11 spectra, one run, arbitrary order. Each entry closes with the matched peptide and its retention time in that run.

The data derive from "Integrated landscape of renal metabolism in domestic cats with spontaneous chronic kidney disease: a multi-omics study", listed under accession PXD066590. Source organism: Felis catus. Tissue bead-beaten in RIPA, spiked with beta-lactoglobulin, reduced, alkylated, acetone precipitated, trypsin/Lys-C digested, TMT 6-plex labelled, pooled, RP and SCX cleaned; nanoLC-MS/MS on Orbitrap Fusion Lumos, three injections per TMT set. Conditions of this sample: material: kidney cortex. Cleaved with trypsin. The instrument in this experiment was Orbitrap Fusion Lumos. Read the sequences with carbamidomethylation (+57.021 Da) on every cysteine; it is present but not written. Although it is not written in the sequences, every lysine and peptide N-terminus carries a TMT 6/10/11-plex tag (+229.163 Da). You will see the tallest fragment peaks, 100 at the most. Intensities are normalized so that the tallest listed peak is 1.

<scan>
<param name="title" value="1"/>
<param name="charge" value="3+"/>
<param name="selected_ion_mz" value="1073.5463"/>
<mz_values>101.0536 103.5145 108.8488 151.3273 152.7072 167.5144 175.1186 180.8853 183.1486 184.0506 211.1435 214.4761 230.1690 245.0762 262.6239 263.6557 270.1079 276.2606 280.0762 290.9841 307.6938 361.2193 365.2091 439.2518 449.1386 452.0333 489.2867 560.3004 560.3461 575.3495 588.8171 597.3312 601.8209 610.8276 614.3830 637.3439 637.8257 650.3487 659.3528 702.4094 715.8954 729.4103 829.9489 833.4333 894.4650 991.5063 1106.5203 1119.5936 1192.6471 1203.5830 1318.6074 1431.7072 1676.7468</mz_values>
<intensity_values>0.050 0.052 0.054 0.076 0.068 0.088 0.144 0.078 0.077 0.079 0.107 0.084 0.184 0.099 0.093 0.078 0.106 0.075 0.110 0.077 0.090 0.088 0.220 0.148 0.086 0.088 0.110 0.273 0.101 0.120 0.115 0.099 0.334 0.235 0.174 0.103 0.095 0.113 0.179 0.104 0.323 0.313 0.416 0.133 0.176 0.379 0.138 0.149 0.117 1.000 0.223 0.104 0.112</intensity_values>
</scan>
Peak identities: y1 = 175.12 | PL-CO internal = 183.15 | PL internal = 211.14 | whole tag = 230.17 | DE internal = 245.08 | b3++ = 307.69 | y3 = 361.22 | b4++ = 365.21 | PLLD internal = 439.25 | b7++ = 560.30 | y5 = 575.35 | b8-H2O++ = 601.82 | b8++ = 610.83 | b3 = 614.38 | b9-H2O++ = 650.35 | b9++ = 659.35 | b10++ = 715.90 | b4 = 729.41 | b12++ = 829.95 | y7 = 833.43 | b13++ = 894.47 | y9 = 991.51 | y10 = 1106.52 | b7 = 1119.59 | y11 = 1203.58 | y12 = 1318.61 | y13 = 1431.71
Peptide call: RLDDYLNTPLLDEIDPDSAEELTVSR
Posterior probability: 99%
Not ruled out: none
RT (min): 151.3

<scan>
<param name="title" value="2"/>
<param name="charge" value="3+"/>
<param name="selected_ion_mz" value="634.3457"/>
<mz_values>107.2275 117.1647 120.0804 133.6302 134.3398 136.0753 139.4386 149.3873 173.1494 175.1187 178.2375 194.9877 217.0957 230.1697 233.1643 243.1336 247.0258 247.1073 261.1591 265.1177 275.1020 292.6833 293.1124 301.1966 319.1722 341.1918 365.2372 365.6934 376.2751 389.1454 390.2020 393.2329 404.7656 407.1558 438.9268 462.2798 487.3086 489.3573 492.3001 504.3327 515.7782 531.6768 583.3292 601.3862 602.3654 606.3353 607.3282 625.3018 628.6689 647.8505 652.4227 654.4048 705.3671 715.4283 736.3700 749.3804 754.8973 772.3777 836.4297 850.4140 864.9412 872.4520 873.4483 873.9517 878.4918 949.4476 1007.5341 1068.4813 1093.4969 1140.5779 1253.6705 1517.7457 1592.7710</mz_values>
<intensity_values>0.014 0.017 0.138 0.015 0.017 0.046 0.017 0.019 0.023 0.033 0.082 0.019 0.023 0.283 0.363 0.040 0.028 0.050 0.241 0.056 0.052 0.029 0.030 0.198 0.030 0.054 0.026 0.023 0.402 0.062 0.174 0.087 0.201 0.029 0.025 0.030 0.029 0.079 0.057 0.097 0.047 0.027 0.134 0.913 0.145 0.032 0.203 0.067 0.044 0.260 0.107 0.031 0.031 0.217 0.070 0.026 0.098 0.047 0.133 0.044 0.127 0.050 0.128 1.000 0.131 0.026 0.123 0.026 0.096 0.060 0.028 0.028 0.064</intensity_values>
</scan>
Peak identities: immonium Y = 136.08 | whole tag = 230.17 | a1 = 365.24 | y1 = 376.28 | b1 = 393.23 | y4++ = 404.77 | y5++ = 462.28 | y2 = 489.36 | b2 = 492.30 | y7++ = 583.33 | b3 = 607.33 | b8++ = 625.30 | parent-NH3+++ = 628.67 | y8++ = 647.85 | y3 = 652.42 | y9++ = 705.37 | b4 = 736.37 | y10++ = 754.90 | b5 = 850.41 | b7 = 1093.50
Peptide call: YVDENQDRYIK
Posterior probability: 99%
Not ruled out: none
RT (min): 40.3

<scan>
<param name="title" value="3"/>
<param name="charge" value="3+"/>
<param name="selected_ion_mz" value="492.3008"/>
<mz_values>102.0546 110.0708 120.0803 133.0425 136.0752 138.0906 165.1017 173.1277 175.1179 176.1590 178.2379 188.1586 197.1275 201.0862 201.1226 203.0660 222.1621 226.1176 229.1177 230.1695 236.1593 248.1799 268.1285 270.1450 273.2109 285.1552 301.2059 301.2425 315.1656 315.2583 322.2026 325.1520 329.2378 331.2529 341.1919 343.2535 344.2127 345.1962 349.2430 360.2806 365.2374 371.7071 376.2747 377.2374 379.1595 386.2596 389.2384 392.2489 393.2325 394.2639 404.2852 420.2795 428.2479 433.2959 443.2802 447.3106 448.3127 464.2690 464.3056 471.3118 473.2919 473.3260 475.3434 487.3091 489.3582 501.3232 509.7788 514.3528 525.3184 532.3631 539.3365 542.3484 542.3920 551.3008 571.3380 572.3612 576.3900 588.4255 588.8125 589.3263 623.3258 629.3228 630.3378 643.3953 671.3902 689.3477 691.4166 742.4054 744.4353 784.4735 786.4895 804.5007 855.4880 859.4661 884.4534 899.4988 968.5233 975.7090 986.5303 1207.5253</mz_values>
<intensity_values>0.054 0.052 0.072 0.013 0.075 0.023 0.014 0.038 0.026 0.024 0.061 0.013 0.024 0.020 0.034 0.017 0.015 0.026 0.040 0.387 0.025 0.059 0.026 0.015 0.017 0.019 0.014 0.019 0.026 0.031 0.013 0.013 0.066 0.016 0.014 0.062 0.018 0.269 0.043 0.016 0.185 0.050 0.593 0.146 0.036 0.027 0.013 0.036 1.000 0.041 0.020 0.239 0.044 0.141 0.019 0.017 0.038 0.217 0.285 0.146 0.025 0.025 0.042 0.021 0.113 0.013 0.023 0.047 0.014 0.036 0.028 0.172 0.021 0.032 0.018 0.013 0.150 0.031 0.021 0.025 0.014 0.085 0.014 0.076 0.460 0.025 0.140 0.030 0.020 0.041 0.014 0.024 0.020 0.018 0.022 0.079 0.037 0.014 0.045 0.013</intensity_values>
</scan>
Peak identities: immonium E = 102.05 | whole tag = 230.17 | a1 = 315.26 | b1 = 343.25 | y1 = 376.27 | b2 = 471.31 | y2 = 489.36 | a3 = 514.35 | b3-NH3 = 525.32 | b3 = 542.35 | y3 = 576.39 | a4 = 643.40 | b4 = 671.39 | y4 = 691.42 | b5 = 784.47 | y5-H2O = 786.49 | y5 = 804.50 | b6 = 899.50 | b7-H2O = 968.52 | b7 = 986.53
Peptide call: LQAEIDSIK
Posterior probability: 99%
Not ruled out: none
RT (min): 107.7

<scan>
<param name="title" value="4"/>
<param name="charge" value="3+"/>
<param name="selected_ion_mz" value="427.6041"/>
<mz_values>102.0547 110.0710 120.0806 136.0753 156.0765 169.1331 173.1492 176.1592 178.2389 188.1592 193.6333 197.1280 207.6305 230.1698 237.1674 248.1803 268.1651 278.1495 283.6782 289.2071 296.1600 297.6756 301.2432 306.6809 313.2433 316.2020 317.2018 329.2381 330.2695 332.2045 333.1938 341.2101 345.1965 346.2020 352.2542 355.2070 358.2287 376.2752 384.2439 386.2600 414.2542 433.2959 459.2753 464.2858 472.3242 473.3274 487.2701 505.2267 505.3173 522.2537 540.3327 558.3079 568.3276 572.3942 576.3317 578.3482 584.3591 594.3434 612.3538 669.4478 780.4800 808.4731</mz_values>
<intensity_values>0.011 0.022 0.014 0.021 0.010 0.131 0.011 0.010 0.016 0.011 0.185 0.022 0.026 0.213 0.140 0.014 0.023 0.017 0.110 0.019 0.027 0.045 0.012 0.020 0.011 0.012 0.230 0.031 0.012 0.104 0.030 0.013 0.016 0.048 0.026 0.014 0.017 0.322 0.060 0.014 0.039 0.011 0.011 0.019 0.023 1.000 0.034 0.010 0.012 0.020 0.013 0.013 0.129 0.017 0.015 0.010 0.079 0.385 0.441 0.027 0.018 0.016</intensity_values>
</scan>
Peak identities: PV-CO internal = 169.13 | PV internal = 197.13 | whole tag = 230.17 | y2++ = 237.17 | PPT-H2O internal = 278.15 | a1 = 289.21 | PPT internal = 296.16 | b1 = 317.20 | y1 = 376.28 | a2 = 386.26 | b2 = 414.25 | y2 = 473.33 | y3 = 572.39 | a4 = 584.36 | b4-H2O = 594.34 | b4 = 612.35 | y4 = 669.45 | a6 = 780.48 | b6 = 808.47
Peptide call: SPPTPVPK
Posterior probability: 99%
Not ruled out: none
RT (min): 35.4

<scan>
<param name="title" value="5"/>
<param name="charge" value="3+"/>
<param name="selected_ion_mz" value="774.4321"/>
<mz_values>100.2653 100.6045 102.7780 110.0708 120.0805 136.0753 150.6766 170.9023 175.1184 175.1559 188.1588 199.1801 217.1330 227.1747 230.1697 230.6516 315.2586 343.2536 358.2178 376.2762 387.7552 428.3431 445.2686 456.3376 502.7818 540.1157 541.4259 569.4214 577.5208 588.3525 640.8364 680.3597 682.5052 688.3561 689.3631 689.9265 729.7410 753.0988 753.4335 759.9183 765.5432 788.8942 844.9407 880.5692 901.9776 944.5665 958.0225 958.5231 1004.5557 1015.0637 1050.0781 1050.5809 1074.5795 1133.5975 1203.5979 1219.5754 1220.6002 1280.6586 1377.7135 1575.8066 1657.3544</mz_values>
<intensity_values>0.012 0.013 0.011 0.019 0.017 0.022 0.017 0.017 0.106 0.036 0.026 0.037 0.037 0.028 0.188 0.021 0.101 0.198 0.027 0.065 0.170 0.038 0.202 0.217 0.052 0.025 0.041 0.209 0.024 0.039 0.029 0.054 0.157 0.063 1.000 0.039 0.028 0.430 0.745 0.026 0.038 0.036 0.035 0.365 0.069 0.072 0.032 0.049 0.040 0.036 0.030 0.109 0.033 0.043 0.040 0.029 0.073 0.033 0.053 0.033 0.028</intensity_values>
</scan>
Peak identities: immonium F = 120.08 | y1 = 175.12 | II-CO internal = 199.18 | II internal = 227.17 | whole tag = 230.17 | a1 = 315.26 | b1 = 343.25 | y4++ = 387.76 | a2 = 428.34 | y5++ = 445.27 | b2 = 456.34 | y6++ = 502.78 | a3 = 541.43 | b3 = 569.42 | y8++ = 640.84 | y9-H2O++ = 680.36 | b4 = 682.51 | y9++ = 689.36 | parent-CH4SO+++ = 753.10 | parent-CH4SO+++ M+1 = 753.43 | b5-CH4SO = 765.54 | b6-CH4SO = 880.57 | b6 = 944.57 | y6 = 1004.56 | y7 = 1133.60 | y8 = 1280.66 | y9 = 1377.71
Peptide call: LIILM(+15.99)DPFEDDLKER
Posterior probability: 99%
Not ruled out: none
RT (min): 147.7

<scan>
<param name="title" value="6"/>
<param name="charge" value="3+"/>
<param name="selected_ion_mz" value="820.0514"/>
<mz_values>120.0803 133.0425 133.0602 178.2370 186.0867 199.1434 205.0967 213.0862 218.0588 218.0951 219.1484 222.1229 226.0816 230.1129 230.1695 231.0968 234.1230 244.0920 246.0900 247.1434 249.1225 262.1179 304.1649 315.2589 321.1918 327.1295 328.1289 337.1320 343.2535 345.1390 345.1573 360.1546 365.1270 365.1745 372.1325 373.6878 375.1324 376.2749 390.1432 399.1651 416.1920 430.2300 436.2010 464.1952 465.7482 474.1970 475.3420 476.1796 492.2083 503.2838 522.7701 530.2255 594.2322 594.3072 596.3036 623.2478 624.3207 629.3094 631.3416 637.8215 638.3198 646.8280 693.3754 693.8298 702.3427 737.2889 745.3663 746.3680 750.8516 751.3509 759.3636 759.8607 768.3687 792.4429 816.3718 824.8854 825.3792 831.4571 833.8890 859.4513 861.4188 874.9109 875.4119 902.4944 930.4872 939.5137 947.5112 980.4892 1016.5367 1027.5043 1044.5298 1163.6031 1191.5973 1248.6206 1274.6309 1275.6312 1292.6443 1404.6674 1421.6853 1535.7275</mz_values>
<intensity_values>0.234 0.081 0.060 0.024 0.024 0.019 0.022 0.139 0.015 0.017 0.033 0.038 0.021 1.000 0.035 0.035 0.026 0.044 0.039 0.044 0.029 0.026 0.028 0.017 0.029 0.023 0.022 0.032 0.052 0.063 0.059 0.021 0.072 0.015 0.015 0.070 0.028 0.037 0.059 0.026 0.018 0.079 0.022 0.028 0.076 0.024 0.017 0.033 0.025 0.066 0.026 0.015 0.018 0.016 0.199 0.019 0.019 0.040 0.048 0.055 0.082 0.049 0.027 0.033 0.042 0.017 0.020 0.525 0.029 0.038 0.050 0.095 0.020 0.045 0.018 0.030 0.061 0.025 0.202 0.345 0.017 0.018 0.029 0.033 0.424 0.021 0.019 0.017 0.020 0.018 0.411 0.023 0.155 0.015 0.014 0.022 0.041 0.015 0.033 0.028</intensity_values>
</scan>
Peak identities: immonium F = 120.08 | immonium C(cam) = 133.04 | y1 = 133.06 | AN internal = 186.09 | VV internal = 199.14 | FG internal = 205.10 | y2-NH3 = 213.09 | GC internal = 218.06 | NM-CO internal = 218.10 | VF-CO internal = 219.15 | y2 = 230.11 | whole tag = 230.17 | TE internal = 231.10 | NF-CO internal = 234.12 | QD internal = 244.09 | NM internal = 246.09 | VF internal = 247.14 | FT internal = 249.12 | NF internal = 262.12 | VFG internal = 304.16 | a1 = 315.26 | TEN-H2O internal = 327.13 | b1 = 343.25 | TEN internal = 345.14 | NMV internal = 345.16 | FGC internal = 365.13 | y3-H2O = 372.13 | ENM internal = 375.13 | y3 = 390.14 | VFGC internal = 464.20 | ENMV internal = 474.20 | TENM internal = 476.18 | NFTE internal = 492.21 | b2 = 503.28 | y5 = 594.23 | b3 = 631.34 | b4 = 746.37 | a5 = 831.46 | b5 = 859.45 | a6 = 902.49 | b6 = 930.49 | a7 = 1016.54 | b7-NH3 = 1027.50 | b7 = 1044.53 | a8 = 1163.60 | b8 = 1191.60 | b9-H2O = 1274.63 | b9-H2O M+1 = 1275.63 | b9 = 1292.64 | b10-NH3 = 1404.67 | b10 = 1421.69 | b11 = 1535.73
Peptide call: LCQDLANFTENMVVFGCPN
Posterior probability: 99%
Not ruled out: none
RT (min): 166.1

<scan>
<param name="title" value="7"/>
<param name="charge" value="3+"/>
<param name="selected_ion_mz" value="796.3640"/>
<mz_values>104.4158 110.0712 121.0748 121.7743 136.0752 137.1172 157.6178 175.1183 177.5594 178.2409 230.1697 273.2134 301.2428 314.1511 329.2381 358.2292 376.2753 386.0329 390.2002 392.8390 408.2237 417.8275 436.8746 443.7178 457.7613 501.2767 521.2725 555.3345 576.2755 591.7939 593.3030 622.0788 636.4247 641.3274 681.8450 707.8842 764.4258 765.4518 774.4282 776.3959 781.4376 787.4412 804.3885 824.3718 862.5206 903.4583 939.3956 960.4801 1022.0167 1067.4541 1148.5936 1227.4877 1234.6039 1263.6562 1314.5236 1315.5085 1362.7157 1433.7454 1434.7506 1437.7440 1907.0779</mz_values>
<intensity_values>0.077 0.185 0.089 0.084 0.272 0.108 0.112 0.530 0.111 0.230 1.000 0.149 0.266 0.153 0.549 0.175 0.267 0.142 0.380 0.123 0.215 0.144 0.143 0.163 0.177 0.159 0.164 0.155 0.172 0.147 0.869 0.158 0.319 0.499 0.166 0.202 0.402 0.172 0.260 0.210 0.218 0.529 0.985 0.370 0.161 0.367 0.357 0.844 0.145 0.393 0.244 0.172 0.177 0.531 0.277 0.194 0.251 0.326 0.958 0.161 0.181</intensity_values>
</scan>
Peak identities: immonium Y = 136.08 | y1 = 175.12 | whole tag = 230.17 | b1 = 390.20 | y5-NH3 = 576.28 | y5 = 593.30 | b4 = 641.33 | a5 = 776.40 | b5 = 804.39 | y7 = 824.37 | b6 = 903.46 | y8 = 939.40 | b7 = 960.48 | y9 = 1067.45 | y10 = 1227.49 | y11 = 1314.52
Peptide call: CPPGYVGLSCQDCAPGYTR
Posterior probability: 99%
Not ruled out: none
RT (min): 78.8

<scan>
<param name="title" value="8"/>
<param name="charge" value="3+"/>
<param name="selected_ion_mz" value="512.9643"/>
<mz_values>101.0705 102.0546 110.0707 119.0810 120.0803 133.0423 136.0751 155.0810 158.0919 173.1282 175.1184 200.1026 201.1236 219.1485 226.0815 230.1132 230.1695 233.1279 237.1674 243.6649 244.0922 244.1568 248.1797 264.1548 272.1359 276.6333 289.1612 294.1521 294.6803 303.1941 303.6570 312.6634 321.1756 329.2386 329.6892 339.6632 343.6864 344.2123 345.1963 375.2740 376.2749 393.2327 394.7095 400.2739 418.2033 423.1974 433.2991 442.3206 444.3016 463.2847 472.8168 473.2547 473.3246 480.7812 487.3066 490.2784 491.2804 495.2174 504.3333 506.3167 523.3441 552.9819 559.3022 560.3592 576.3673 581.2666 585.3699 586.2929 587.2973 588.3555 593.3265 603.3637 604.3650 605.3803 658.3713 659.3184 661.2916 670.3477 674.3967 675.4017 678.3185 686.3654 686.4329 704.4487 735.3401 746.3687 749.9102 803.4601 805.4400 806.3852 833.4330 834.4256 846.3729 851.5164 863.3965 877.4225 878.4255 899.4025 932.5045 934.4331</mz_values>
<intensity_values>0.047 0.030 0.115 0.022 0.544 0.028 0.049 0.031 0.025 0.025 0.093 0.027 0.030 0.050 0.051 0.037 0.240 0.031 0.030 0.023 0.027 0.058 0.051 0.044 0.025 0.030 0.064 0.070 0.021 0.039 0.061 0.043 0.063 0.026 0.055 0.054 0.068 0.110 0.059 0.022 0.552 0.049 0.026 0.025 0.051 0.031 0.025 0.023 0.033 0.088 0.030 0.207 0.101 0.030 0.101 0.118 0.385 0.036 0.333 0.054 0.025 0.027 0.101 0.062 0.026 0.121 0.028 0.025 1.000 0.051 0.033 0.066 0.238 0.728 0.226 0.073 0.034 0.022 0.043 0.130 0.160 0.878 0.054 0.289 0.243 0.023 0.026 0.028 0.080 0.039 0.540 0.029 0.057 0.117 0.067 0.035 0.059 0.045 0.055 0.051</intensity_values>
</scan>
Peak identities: immonium Q = 101.07 | immonium F = 120.08 | VT-CO internal = 173.13 | VT internal = 201.12 | TQ internal = 230.11 | whole tag = 230.17 | y2-NH3++ = 244.16 | y3-NH3++ = 294.68 | y3++ = 303.19 | y4-NH3++ = 344.21 | b1 = 345.20 | y1 = 376.27 | b2 = 473.25 | y2-NH3 = 487.31 | y2 = 504.33 | a3 = 559.30 | b3 = 587.30 | y3-NH3 = 588.36 | y3 = 605.38 | a4 = 658.37 | b4 = 686.37 | y4-H2O = 686.43 | y4 = 704.45 | a5 = 805.44 | b5 = 833.43 | y5 = 851.52 | b6 = 932.50
Peptide call: DQNVFVTQK
Posterior probability: 99%
Not ruled out: none
Probably mixed in: NFIAQGPYENR (3+, m/z 513.27): y1 = 175.12 | y2 = 289.16 | y3 = 418.20 | b2 = 491.28 | y4 = 581.27 | b3 = 604.37 | b4 = 675.40 | y5 = 678.32 | y6 = 735.34 | b5 = 803.46 | y7 = 863.40 | y8 = 934.43
RT (min): 57.5

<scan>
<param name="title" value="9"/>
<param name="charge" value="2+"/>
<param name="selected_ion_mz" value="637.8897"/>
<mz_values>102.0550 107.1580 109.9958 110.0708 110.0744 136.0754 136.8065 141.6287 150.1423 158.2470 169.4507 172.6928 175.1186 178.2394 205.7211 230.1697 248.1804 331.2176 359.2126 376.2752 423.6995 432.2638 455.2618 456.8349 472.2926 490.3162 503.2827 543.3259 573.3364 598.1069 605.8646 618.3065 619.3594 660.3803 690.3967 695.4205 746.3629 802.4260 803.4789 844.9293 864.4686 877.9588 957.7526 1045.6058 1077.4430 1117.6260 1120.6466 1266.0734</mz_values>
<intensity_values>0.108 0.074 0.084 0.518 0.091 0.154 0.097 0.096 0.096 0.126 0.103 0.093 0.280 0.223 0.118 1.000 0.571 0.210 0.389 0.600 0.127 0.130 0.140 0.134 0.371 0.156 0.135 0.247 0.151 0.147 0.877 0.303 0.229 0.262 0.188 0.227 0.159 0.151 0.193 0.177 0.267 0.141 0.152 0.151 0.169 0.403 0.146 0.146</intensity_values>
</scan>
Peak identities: immonium E = 102.06 | whole tag = 230.17 | a1 = 331.22 | b1 = 359.21 | y1 = 376.28 | b2 = 472.29 | y2 = 490.32 | y3 = 619.36 | y4 = 690.40 | y5 = 803.48
Peptide call: EIIAENK
Posterior probability: 99%
Not ruled out: none
RT (min): 41.5

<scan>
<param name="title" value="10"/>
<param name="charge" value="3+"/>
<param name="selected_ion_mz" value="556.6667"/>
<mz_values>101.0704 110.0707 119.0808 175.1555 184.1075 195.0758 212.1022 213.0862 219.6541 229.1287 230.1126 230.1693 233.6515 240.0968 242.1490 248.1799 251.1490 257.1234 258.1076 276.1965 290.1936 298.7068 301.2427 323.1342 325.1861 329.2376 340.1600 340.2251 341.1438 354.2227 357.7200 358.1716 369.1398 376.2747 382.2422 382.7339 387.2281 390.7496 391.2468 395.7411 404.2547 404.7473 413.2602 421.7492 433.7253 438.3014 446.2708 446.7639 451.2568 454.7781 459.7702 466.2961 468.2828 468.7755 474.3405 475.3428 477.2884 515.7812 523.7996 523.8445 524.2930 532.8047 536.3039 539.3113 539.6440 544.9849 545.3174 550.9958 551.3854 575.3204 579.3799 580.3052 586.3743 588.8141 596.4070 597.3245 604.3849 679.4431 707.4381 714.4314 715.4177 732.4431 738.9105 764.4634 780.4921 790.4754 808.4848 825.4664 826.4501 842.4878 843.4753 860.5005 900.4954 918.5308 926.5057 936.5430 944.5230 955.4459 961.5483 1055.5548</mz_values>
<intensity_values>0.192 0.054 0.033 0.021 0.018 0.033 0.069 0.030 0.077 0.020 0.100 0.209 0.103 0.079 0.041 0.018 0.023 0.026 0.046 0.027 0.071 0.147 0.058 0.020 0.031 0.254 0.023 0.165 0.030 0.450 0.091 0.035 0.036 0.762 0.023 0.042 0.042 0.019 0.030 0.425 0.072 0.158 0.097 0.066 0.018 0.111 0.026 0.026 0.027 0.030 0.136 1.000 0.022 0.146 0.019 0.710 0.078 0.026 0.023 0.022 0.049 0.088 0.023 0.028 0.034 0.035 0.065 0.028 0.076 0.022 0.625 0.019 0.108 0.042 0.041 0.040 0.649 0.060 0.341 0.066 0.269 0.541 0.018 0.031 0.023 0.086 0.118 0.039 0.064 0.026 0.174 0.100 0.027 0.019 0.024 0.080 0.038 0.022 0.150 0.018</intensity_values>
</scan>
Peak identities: immonium Q = 101.07 | immonium H = 110.07 | QT-H2O internal = 212.10 | QQ-CO internal = 229.13 | QT internal = 230.11 | whole tag = 230.17 | b2++ = 233.65 | QE-H2O internal = 240.10 | LQ internal = 242.15 | HL internal = 251.15 | QQ internal = 257.12 | QE internal = 258.11 | b3++ = 290.19 | a1 = 301.24 | b1 = 329.24 | QTQ-H2O internal = 340.16 | b4++ = 354.22 | y4-H2O++ = 357.72 | QTQ internal = 358.17 | y1 = 376.27 | b5-H2O++ = 395.74 | b5++ = 404.75 | y5-H2O++ = 421.75 | a2 = 438.30 | b6-H2O++ = 459.77 | b2 = 466.30 | b6++ = 468.78 | y2 = 475.34 | b7-H2O++ = 523.80 | b7-NH3++ = 524.29 | b7++ = 532.80 | y7-H2O++ = 536.30 | a3 = 551.39 | b3 = 579.38 | y3-H2O = 586.37 | b8-NH3++ = 588.81 | b8++ = 597.32 | y3 = 604.38 | a4 = 679.44 | b4 = 707.44 | y4-H2O = 714.43 | y4-NH3 = 715.42 | y4 = 732.44 | a5 = 780.49 | b5-H2O = 790.48 | b5 = 808.48 | y5-H2O = 842.49 | y5-NH3 = 843.48 | y5 = 860.50 | b6-H2O = 918.53 | b6 = 936.54 | y6-NH3 = 944.52 | y6 = 961.55
Peptide call: VHLQTQQEVK
Posterior probability: 99%
Not ruled out: none
RT (min): 28.1

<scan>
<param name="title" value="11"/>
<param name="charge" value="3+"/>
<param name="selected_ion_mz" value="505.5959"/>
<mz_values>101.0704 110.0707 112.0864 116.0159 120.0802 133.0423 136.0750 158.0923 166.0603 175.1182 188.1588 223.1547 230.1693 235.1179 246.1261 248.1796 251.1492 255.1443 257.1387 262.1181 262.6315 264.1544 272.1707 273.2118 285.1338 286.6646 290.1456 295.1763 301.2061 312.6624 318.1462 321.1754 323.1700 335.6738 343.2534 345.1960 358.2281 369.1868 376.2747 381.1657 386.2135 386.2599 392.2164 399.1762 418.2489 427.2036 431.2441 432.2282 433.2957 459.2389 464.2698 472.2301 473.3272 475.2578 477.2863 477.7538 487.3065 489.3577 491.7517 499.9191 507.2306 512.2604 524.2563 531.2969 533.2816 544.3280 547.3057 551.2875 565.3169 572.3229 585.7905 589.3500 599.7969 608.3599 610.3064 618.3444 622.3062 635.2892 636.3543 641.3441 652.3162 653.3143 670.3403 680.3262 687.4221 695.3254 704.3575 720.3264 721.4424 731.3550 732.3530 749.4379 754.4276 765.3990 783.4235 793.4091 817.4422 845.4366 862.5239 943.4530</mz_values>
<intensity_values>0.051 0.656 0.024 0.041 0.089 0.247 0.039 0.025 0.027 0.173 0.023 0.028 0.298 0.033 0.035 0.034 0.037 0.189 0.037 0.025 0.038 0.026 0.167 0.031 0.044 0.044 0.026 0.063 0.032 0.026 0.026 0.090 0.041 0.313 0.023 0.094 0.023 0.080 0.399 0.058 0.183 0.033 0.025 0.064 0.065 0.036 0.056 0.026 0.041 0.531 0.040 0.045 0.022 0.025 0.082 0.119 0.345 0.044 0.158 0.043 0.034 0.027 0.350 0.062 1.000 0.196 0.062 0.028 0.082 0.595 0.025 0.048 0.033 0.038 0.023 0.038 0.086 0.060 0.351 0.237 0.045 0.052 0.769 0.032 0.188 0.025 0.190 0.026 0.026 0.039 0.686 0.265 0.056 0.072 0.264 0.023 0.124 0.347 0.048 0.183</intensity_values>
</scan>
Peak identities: immonium H = 110.07 | immonium R-NH3 = 112.09 | immonium F = 120.08 | immonium C(cam) = 133.04 | y1-NH3 = 158.09 | y1 = 175.12 | LH-CO internal = 223.15 | whole tag = 230.17 | LH internal = 251.15 | y2-NH3 = 255.14 | HF-CO internal = 257.14 | FN internal = 262.12 | y2 = 272.17 | HF internal = 285.13 | y5++ = 335.67 | b1 = 345.20 | y3-NH3 = 369.19 | y3 = 386.21 | y6++ = 392.22 | HFN internal = 399.18 | a2 = 431.24 | b2 = 459.24 | y7++ = 472.23 | b6++ = 491.75 | parent-NH3+++ = 499.92 | LHFN internal = 512.26 | y4 = 533.28 | a3 = 544.33 | b3 = 572.32 | y9++ = 585.79 | b8++ = 622.31 | y5-NH3 = 653.31 | y5 = 670.34 | a4 = 704.36 | b4 = 732.35 | y6 = 783.42 | a5 = 817.44 | b5 = 845.44 | y7 = 943.45
Peptide call: DNLCLHFNPR
Posterior probability: 99%
Not ruled out: none
RT (min): 51.2